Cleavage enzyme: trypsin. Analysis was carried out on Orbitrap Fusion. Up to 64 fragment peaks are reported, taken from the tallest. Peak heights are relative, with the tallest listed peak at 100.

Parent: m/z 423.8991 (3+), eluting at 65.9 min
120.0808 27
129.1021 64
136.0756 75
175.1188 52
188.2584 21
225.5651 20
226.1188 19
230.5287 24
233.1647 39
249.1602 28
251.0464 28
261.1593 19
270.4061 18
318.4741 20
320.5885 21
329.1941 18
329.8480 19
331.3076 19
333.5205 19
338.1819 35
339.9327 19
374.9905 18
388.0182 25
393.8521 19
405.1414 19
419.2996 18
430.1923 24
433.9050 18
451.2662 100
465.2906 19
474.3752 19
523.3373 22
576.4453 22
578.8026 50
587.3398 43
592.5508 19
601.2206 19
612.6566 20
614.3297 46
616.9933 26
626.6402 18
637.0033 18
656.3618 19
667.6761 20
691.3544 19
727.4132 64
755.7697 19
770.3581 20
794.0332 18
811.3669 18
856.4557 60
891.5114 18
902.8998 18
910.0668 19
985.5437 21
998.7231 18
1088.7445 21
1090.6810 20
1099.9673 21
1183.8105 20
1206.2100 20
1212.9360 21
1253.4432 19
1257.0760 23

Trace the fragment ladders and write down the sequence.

From precursor m/z 423.8991 and charge 3+, the neutral mass comes to 1268.675 Da.

Here is the y series, read from the C-terminus and starting from water plus a proton (19.018):
y1 175.1188: +156.1010 = R
y2 338.1819: +163.0631 = Y
y3 451.2662: +113.0843 = L/I
y4 614.3297: +163.0635 = Y
y5 727.4132: +113.0835 = L/I
y6 856.4557: +129.0425 = E
From: last y ion; to: whole peptide (MH+); difference: 413.23 = an unresolved gap

Sequence with mass gaps: [gap 413.23]ELYLYR. L stands for leucine or isoleucine, which have the same mass.

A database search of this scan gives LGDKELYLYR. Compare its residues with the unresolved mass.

The gap of 413.23 is LGDK, calculated 413.227.
The peptide's calculated mass is 1268.676 Da.

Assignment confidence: 0.99
Identified fragments: y3 at 451.2662; imm(Y) at 136.0756; y5 at 727.4132; y6 at 856.4557; y1 at 175.1188; y9^2 at 578.8026; y4 at 614.3297; y2 at 338.1819; int GDKE at 430.1923; b6 at 656.3618